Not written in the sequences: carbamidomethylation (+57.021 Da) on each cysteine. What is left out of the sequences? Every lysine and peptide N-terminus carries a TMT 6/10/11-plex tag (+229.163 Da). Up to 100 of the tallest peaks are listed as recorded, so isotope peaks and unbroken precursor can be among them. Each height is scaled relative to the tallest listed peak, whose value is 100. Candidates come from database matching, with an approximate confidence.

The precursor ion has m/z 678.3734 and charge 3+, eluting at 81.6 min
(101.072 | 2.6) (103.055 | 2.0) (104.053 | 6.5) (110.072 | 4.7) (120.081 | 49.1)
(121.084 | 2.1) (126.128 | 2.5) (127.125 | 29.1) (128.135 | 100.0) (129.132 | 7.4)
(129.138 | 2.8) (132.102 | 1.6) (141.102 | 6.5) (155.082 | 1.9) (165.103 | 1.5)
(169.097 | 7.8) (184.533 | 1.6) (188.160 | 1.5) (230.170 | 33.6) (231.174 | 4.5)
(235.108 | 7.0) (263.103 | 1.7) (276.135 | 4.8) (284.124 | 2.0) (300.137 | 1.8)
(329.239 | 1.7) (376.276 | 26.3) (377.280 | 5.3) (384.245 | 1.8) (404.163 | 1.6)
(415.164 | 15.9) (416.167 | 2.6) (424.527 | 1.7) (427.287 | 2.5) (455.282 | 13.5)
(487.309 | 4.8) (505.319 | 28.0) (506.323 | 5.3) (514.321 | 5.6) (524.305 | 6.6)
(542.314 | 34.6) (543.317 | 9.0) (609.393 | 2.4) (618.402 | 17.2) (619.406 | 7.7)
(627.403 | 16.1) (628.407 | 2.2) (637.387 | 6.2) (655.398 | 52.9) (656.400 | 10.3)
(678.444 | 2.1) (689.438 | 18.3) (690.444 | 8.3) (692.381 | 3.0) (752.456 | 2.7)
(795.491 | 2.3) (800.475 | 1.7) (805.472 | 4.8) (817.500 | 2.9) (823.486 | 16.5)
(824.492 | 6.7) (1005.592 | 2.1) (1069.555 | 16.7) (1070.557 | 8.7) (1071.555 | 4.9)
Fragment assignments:
y1 +K: 376.276
y2 +E: 505.319
y3 +L: 618.402
y4 +A: 689.438
y5 +Q: 817.500
b2 +PG: 384.245
b3 +A: 455.282
b4 +S: 542.314
b5 +L: 655.398
b6 +P: 752.456
b7 +A: 823.486
b9 +MD: 1069.555
y2-18: 487.309
y5-17: 800.475
b4-18: 524.305
b5-18: 637.387
b7-18: 805.472
a3: 427.287
a4: 514.321
a5: 627.403
a7: 795.491
internal PA-28: 141.102
internal PA: 169.097
internal DF-28: 235.108
internal DF: 263.103
internal FQ: 276.135
internal PAM: 300.137
internal PAMD: 415.164
Q immonium: 101.072
M immonium: 104.053
F immonium: 120.081
tag ion: 230.170
reporter: 126.128
reporter: 127.125
reporter: 128.135
reporter: 129.132
reporter: 129.138
F immonium isotope: 121.084
tag ion isotope: 231.174
y1 isotope: 377.280
internal PAMD isotope: 416.167
y2 isotope: 506.323
b4 isotope: 543.317
y3 isotope: 619.406
a5 isotope: 628.407
b5 isotope: 656.400
y4 isotope: 690.444
b7 isotope: 824.492
b9 isotope: 1070.557
b9 2nd isotope: 1071.555
Peptide: PGASLPAMDFQALEK - 99%
Modifications: only the fixed ones; Matched intensity: 95%; Protein match: Pyruvate carboxylase (pcxa, A0A0R4IFJ4); Location: 980-994; Neutral mass: 2032.098 Da; Order not shown by the fragments: P1-G2, M8-D9

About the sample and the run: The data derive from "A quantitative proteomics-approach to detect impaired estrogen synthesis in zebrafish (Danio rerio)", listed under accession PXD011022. Sample source (organism): Danio rerio. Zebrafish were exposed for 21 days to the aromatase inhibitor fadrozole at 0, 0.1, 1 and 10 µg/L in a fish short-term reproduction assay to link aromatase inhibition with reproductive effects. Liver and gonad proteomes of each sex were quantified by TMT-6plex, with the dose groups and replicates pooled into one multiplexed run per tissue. Protein digestion was performed with trypsin. The measurements were made on Q Exactive.